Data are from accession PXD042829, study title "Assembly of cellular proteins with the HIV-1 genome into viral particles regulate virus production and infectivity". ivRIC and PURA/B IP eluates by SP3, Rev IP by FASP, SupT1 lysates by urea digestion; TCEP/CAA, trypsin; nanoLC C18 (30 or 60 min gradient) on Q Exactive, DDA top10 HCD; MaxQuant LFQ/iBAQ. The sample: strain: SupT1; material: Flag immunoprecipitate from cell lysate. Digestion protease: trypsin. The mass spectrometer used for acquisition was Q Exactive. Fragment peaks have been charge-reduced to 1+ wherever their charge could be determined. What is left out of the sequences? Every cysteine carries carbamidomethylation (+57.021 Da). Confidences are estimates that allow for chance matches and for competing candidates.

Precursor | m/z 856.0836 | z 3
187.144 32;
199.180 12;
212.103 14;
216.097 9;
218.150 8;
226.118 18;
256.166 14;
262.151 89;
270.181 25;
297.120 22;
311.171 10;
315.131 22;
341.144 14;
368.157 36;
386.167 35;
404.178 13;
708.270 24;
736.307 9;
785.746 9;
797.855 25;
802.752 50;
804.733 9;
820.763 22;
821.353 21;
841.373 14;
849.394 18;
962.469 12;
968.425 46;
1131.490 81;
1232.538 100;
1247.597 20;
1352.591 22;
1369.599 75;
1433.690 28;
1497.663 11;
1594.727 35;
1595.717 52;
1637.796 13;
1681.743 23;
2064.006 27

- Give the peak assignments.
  {"y2": 262.151, "y6": 708.270, "y7": 821.353, "y8": 968.425, "y9": 1131.490, "y10": 1232.538, "y11": 1369.599, "y12": 1497.663, "y13": 1594.727, "y13²⁺": 797.855, "y14": 1681.743, "y14²⁺": 841.373, "y18": 2064.006, "b5": 404.178, "b4-H2O": 315.131, "b5-H2O": 386.167, "PQ internal": 226.118, "VGV internal": 256.166, "GVL internal": 270.181, "y13 13C": 1595.717}

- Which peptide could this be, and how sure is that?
  SGSTAVGVLISPQHTYFINCGDSR
How sure: 0.99

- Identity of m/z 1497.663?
  m/z 1497.663 is labelled y12, which refers to the last 12 residues (QHTYFINCGDSR), charge 1+.

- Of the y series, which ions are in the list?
  y2, y6, y7, y8, y9, y10, y11, y12, y13, y14 and y18.